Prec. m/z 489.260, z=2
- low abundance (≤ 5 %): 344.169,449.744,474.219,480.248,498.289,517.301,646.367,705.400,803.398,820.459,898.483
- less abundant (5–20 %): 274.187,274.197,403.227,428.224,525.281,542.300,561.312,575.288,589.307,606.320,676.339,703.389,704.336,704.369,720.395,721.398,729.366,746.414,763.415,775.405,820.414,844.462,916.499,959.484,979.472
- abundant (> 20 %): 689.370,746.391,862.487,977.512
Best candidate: DVGFREVR (prob. 0.98)
Modified residues: none | Monoisotopic mass: 976.5090 Da | Share of listed intensity explained: 69% | Cleavages seen: 5 of 7 | Protein match: Beta-galactosidase (lacZ, Q8X685) | Location: 330-337 | Species: Escherichia coli | Measured neutral mass: 976.505 Da
Ion assignments: y(2) = 274.187; y(3) = 403.227; precursor-18^2+ = 480.248; y(4)-17 = 542.300; b(5) = 575.288; a(6) = 676.339; y(5)-17 = 689.370; b(6) = 704.336; y(6)-17 = 746.391; y(6) = 763.415; a(7) = 775.405; b(7) = 803.398; y(7)-18 = 844.462; y(7) = 862.487; precursor = 977.512

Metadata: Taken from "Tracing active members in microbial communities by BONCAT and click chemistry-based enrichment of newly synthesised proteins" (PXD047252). The study covers Saccharomyces cerevisiae and Escherichia coli str. K-12 substr. W3110. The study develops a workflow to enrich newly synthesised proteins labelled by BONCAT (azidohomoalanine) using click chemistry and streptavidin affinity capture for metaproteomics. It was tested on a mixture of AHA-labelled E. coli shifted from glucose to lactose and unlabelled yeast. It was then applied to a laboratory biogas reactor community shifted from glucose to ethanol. Digestion was done with trypsin. Acquired on Bruker Daltonics timsTOF series.